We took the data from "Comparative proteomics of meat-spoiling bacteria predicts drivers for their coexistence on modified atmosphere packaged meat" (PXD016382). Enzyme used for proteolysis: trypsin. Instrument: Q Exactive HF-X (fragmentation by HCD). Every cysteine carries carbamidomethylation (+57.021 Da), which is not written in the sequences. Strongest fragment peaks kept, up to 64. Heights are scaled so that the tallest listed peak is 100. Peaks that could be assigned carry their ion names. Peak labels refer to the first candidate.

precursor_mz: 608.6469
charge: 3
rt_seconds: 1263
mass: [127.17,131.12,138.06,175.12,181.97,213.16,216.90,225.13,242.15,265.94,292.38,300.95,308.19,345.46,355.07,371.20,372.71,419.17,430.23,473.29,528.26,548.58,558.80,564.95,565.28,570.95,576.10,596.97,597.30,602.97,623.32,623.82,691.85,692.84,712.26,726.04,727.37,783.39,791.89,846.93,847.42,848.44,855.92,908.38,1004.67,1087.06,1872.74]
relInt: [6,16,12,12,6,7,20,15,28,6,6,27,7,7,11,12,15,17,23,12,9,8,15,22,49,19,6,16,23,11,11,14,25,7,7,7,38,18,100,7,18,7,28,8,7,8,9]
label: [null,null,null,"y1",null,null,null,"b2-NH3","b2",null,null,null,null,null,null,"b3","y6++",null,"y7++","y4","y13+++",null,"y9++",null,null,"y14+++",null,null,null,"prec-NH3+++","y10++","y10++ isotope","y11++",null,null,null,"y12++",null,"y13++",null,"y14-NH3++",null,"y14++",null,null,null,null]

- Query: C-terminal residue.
  Arginine (R).

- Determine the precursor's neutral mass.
  It is 1822.919 Da, since (m/z − 1.00728) × 3 gives that value.

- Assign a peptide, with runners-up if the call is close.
  IQEAHEKEDRDAVQR - 0.99